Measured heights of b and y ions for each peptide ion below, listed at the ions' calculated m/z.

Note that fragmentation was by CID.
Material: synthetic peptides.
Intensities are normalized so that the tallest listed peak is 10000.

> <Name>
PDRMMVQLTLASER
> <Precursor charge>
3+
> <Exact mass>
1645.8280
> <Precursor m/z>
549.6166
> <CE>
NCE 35
MZ | I(rel) | annotation
---: | ---: | ---:
175.119 | 300 | y1
288.161 | 300 | y5 2+
304.162 | 400 | y2
316.138 | 200 | b5 2+
338.685 | 600 | y6 2+
365.672 | 600 | b6 2+
369.188 | 300 | b3
391.194 | 3799 | y3
395.227 | 400 | y7 2+
429.702 | 5098 | b7 2+
459.256 | 400 | y8 2+
462.231 | 10000 | y4
486.244 | 4299 | b8 2+
500.229 | 300 | b4
508.790 | 200 | y9 2+
536.768 | 5098 | b9 2+
575.315 | 6099 | y5
593.310 | 1600 | b10 2+
628.828 | 2100 | b11 2+
631.269 | 900 | b5
639.831 | 400 | y11 2+
672.344 | 300 | b12 2+
676.362 | 6099 | y6
717.881 | 300 | y12 2+
730.337 | 1700 | b6
775.395 | 200 | y13 2+
789.446 | 2700 | y7
858.396 | 1700 | b7
917.505 | 400 | y8
971.480 | 800 | b8
1072.528 | 300 | b9
END

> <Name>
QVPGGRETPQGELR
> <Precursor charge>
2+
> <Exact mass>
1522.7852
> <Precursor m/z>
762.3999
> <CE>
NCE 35
MZ | I(rel) | annotation
---: | ---: | ---:
288.203 | 2917 | y2
413.214 | 208 | b8 2+
417.246 | 417 | y3
474.267 | 417 | y4
543.289 | 417 | y9 2+
554.281 | 208 | b11 2+
571.799 | 625 | y10 2+
595.331 | 417 | b6
600.310 | 417 | y11 2+
602.326 | 417 | y5
618.802 | 1042 | b12 2+
648.836 | 5000 | y12 2+
675.344 | 625 | b13 2+
698.371 | 10000 | y13 2+
699.378 | 2084 | y6
724.374 | 1875 | b7
800.426 | 2084 | y7
825.421 | 625 | b8
929.469 | 1042 | y8
1050.533 | 417 | b10
1107.554 | 417 | b11
1236.597 | 4583 | b12
1296.666 | 417 | y12
1349.681 | 1250 | b13
END

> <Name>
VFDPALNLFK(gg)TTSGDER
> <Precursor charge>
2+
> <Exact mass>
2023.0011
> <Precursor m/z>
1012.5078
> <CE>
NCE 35
MZ | I(rel) | annotation
---: | ---: | ---:
304.162 | 800 | y2
419.188 | 100 | y3
476.210 | 400 | y4
530.261 | 300 | b5
563.242 | 700 | y5
643.345 | 900 | b6
664.290 | 1100 | y6
691.339 | 100 | y11 2+
747.881 | 200 | y12 2+
757.388 | 500 | b7
765.337 | 2700 | y7
774.906 | 300 | b13 2+
803.417 | 100 | b14 2+
831.926 | 10000 | y14 2+
860.931 | 100 | b15 2+
870.472 | 800 | b8
889.439 | 1200 | y15 2+
962.974 | 200 | y16 2+
1017.540 | 200 | b9
1154.544 | 2000 | y9
1259.678 | 800 | b10
1267.628 | 1000 | y10
1360.726 | 400 | b11
1381.671 | 1801 | y11
1461.774 | 200 | b12
1494.755 | 500 | y12
1548.806 | 200 | b13
1565.792 | 100 | y13
1662.845 | 200 | y14
1720.854 | 400 | b15
END

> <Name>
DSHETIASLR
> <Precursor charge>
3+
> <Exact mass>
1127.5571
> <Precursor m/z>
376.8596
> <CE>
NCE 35
MZ | I(rel) | annotation
---: | ---: | ---:
175.119 | 2539 | y1
188.121 | 317 | y3 2+
203.066 | 1111 | b2
223.640 | 2222 | y4 2+
280.182 | 476 | y5 2+
285.611 | 793 | b5 2+
288.203 | 1904 | y2
330.706 | 317 | y6 2+
340.125 | 635 | b3
342.153 | 4919 | b6 2+
421.188 | 1428 | b8 2+
446.272 | 10000 | y4
469.168 | 317 | b4
507.272 | 317 | y9 2+
570.215 | 2222 | b5
683.299 | 1587 | b6
END

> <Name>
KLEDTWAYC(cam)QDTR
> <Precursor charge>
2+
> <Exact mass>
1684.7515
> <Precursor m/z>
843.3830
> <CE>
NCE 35
MZ | I(rel) | annotation
---: | ---: | ---:
242.186 | 300 | b2
276.167 | 6802 | y2
371.229 | 900 | b3
391.194 | 400 | y3
422.714 | 200 | b7 2+
486.256 | 4199 | b4
504.245 | 100 | b8 2+
519.252 | 800 | y4
584.261 | 100 | b9 2+
587.304 | 1200 | b5
600.759 | 100 | y9 2+
658.272 | 200 | y10 2+
679.283 | 5601 | y5
722.794 | 100 | y11 2+
756.327 | 800 | b12 2+
773.383 | 3101 | b6
779.336 | 1400 | y12 2+
913.383 | 10000 | y7
1007.483 | 2400 | b8
1099.463 | 6499 | y8
1167.514 | 600 | b9
1200.510 | 8901 | y9
1295.573 | 500 | b10
1315.537 | 3201 | y10
1410.599 | 8901 | b11
1444.580 | 3201 | y11
1511.647 | 300 | b12
1557.664 | 1500 | y12
END

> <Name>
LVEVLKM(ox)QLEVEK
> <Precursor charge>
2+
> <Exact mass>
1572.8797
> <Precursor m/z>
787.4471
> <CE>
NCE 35
MZ | I(rel) | annotation
---: | ---: | ---:
276.155 | 625 | y2
342.202 | 3125 | b3
375.224 | 3750 | y3
441.271 | 4375 | b4
504.266 | 1875 | y4
510.773 | 1250 | y8 2+
535.818 | 1250 | b9 2+
554.355 | 3750 | b5
567.315 | 2500 | y9 2+
600.339 | 1250 | b10 2+
617.350 | 4375 | y5
681.371 | 8750 | y11 2+
682.450 | 5000 | b6
730.905 | 3750 | y12 2+
745.409 | 4375 | y6
829.485 | 2500 | b7
892.444 | 9375 | y7
957.544 | 2500 | b8
1020.539 | 10000 | y8
1070.628 | 4375 | b9
1133.623 | 7500 | y9
1199.670 | 3750 | b10
1232.692 | 3125 | y10
1298.739 | 4375 | b11
1361.734 | 1250 | y11
1427.781 | 3125 | b12
END

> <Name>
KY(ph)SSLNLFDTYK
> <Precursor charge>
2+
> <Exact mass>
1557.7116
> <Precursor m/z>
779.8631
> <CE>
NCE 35
MZ | I(rel) | annotation
---: | ---: | ---:
310.176 | 2000 | y2
372.132 | 2300 | b2
393.705 | 300 | y6 2+
411.224 | 6802 | y3
443.707 | 500 | b7 2+
459.164 | 1100 | b3
517.241 | 300 | b8 2+
526.251 | 5200 | y4
546.196 | 500 | b4
574.755 | 400 | b9 2+
594.301 | 300 | y10 2+
625.279 | 1600 | b10 2+
659.280 | 3000 | b5
673.319 | 8398 | y5
706.810 | 300 | b11 2+
715.816 | 300 | y11 2+
773.323 | 900 | b6
786.403 | 2200 | y6
886.407 | 5698 | b7
900.446 | 6899 | y7
1013.530 | 1801 | y8
1033.475 | 4500 | b8
1100.562 | 3000 | y9
1148.502 | 10000 | b9
1187.594 | 6401 | y10
1249.550 | 2000 | b10
1412.613 | 2900 | b11
1430.624 | 5200 | y11
END

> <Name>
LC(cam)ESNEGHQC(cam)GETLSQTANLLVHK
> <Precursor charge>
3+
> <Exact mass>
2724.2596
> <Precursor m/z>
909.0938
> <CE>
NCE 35
MZ | I(rel) | annotation
---: | ---: | ---:
274.122 | 364 | b2
284.172 | 545 | y2
383.240 | 909 | y3
403.165 | 364 | b3
448.272 | 728 | y8 2+
464.185 | 182 | b8 2+
490.197 | 364 | b4
496.324 | 1091 | y4
512.301 | 364 | y9 2+
528.214 | 182 | b9 2+
555.817 | 1091 | y10 2+
604.240 | 728 | b5
609.408 | 545 | y5
612.359 | 364 | y11 2+
636.740 | 728 | b11 2+
662.883 | 1637 | y12 2+
701.262 | 728 | b12 2+
723.451 | 1637 | y6
727.404 | 182 | y13 2+
733.282 | 1091 | b6
751.785 | 2181 | b13 2+
755.915 | 728 | y14 2+
790.304 | 1091 | b7
794.488 | 2546 | y7
808.327 | 1091 | b14 2+
835.930 | 1455 | y15 2+
851.843 | 1818 | b15 2+
895.536 | 2546 | y8
899.959 | 10000 | y16 2+
927.362 | 545 | b8
966.397 | 909 | b17 2+
968.489 | 1091 | y17 2+
997.000 | 1273 | y18 2+
1001.915 | 364 | b18 2+
1023.595 | 1637 | y9
1055.421 | 728 | b9
1058.937 | 1637 | b19 2+
1061.521 | 909 | y19 2+
1110.627 | 3455 | y10
1115.479 | 1455 | b20 2+
1118.542 | 1273 | y20 2+
1162.058 | 1818 | y21 2+
1172.021 | 728 | b21 2+
1215.452 | 1091 | b10
1221.555 | 909 | b22 2+
1223.711 | 1091 | y11
1226.580 | 3635 | y22 2+
1272.473 | 545 | b11
1290.084 | 909 | b23 2+
1306.595 | 364 | y23 2+
1324.758 | 545 | y12
1401.516 | 728 | b12
1453.801 | 182 | y13
1502.563 | 545 | b13
1510.822 | 182 | y14
1615.648 | 545 | b14
1670.853 | 545 | y15
END

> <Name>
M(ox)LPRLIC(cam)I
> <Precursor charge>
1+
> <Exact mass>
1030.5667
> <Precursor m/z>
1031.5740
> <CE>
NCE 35
MZ | I(rel) | annotation
---: | ---: | ---:
292.133 | 500 | y2
358.180 | 700 | b3
405.217 | 100 | y3
514.281 | 2100 | b4
518.301 | 2300 | y4
627.365 | 1300 | b5
740.449 | 1899 | b6
771.455 | 7300 | y6
884.539 | 10000 | y7
900.479 | 8501 | b7
END

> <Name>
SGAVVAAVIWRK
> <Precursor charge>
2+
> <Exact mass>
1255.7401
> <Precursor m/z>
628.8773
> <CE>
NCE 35
MZ | I(rel) | annotation
---: | ---: | ---:
216.098 | 1395 | b3
303.214 | 930 | y2
315.166 | 2325 | b4
386.745 | 1628 | y6 2+
414.235 | 1395 | b5
422.264 | 465 | y7 2+
471.798 | 2325 | y8 2+
485.272 | 1163 | b6
489.293 | 2791 | y3
521.332 | 2325 | y9 2+
556.309 | 2325 | b7
556.851 | 1628 | y10 2+
585.361 | 1628 | y11 2+
602.377 | 4651 | y4
655.377 | 1163 | b8
701.446 | 3953 | y5
768.461 | 930 | b9
772.483 | 6279 | y6
843.520 | 10000 | y7
942.588 | 5347 | y8
1041.657 | 233 | y9
1110.642 | 930 | b11
END